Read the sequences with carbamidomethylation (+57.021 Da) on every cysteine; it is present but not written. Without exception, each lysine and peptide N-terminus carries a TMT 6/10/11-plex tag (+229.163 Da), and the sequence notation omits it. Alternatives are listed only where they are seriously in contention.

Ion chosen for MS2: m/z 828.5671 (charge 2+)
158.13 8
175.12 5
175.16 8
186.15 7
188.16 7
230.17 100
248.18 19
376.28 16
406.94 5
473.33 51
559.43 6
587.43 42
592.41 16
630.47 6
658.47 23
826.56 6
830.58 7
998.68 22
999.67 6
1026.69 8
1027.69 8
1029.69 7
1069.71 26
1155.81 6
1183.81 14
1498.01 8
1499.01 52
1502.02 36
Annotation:
- y1 +K, 376.28
- y2 +P, 473.33
- y3 +K, 830.58
- y5 +PA, 998.68
- y6 +A, 1069.71
- b1 +K, 587.43
- b2 +A, 658.47
- b4 +PA, 826.56
- b5 +K, 1183.81
- b5^2, 592.41
- a1, 559.43
- a2, 630.47
- intact tag, 230.17
Call: KAPAKPK (0.95)
Mods: only the fixed ones
Calculated monoisotopic mass: 1655.1269 Da
Share of listed intensity explained: 64%
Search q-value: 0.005
Neutral mass: 1655.120 Da
Stretches of unproven order: P3-A4

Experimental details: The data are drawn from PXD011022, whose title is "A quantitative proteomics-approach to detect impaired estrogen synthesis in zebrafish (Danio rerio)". This one is from Danio rerio. Conditions of this sample: material: testis; time: 21 days exposure. For digestion, trypsin was used. Spectra from Q Exactive.